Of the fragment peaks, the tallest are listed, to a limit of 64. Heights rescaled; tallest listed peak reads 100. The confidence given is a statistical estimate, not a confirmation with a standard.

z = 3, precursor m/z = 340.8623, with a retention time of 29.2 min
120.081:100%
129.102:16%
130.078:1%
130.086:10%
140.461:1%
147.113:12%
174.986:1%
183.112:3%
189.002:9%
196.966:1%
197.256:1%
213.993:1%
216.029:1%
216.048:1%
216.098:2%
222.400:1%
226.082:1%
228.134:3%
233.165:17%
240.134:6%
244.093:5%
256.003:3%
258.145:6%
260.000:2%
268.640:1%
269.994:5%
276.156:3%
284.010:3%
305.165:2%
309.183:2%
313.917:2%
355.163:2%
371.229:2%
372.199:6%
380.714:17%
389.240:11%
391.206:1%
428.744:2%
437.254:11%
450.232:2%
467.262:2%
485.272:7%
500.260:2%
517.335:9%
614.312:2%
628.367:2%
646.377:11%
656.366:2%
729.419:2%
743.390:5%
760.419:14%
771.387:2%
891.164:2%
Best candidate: FLNEKLEK 0.99
Share of listed intensity explained: 81%
Cleavages seen: 7 of 7
Measured neutral mass: 1019.565 Da
Stretches of unproven order: none
Matched peaks:
147.11  y1
276.16  y2
389.24  y3
517.34  y4
646.38  y5
760.42  y6
380.71  y6^2
437.25  y7^2
129.10  y1-H2O
130.09  y1-NH3
258.15  y2-H2O
371.23  y3-H2O
628.37  y5-H2O
743.39  y6-NH3
372.20  y6-NH3^2
428.74  y7-NH3^2
233.17  a2
216.10  int(NE-CO)
226.08  int(NE-H2O)
228.13  int(LN)
244.09  int(NE)
485.27  int(LNEK)
120.08  imm(F)

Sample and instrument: Species of origin: Homo sapiens. Cleavage enzyme: trypsin. Precursors were fragmented using HCD.